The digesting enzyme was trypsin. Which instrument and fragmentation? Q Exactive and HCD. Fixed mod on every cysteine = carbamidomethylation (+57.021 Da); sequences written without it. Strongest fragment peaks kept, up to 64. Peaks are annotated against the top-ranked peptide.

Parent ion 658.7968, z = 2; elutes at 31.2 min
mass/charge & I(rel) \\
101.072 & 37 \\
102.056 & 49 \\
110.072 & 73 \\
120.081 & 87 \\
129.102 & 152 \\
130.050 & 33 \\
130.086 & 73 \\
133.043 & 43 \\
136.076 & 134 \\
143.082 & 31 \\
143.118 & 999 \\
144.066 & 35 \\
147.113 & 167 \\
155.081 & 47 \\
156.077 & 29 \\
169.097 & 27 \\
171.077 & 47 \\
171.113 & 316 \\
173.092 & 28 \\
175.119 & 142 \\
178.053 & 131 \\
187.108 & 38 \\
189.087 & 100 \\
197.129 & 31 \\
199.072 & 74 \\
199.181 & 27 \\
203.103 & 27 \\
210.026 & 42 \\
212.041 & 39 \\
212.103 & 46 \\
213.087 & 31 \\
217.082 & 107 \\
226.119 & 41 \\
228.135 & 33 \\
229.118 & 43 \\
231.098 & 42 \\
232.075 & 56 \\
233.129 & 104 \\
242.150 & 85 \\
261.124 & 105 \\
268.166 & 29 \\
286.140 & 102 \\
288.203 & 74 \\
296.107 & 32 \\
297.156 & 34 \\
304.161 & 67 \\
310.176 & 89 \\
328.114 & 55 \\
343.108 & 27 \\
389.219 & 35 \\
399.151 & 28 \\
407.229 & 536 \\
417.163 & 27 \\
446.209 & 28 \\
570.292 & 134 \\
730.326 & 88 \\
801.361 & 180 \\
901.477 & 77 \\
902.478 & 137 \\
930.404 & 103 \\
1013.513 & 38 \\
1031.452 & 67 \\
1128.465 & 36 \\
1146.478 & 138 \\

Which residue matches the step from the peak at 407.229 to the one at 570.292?
With a residue mass of 163.063, tyrosine (Y) matches the gap of 163.063.

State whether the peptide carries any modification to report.
None to report.

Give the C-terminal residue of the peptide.
Lysine, symbol K.

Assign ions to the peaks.
* 143.118 = a2
* 407.229 = y3
* 171.113 = b2
* 801.361 = y6
* 147.113 = y1
* 129.102 = y1-H2O
* 1146.478 = y9
* 136.076 = imm. Y
* 570.292 = y4
* 217.082 = int(DT)
* 261.124 = int(YP)
* 233.129 = int(YP-CO)
* 930.404 = y7
* 286.140 = b3
* 189.087 = int(DT-CO)
* 310.176 = y2
* 730.326 = y5
* 199.072 = int(DT-H2O)
* 130.086 = y1-NH3
* 1031.452 = y8
* 232.075 = int(AC)
* 102.056 = imm. E
* 229.118 = int(ID)
* 133.043 = imm. C(cam)
* 231.098 = int(TE)
* 1128.465 = y9-H2O
* 389.219 = y3-H2O
* 213.087 = int(TE-H2O)
* 203.103 = int(TE-CO)
* 417.163 = int(DTEA)

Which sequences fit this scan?
GIDTEACYPYK, probability 0.99

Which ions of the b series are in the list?
b2 and b3.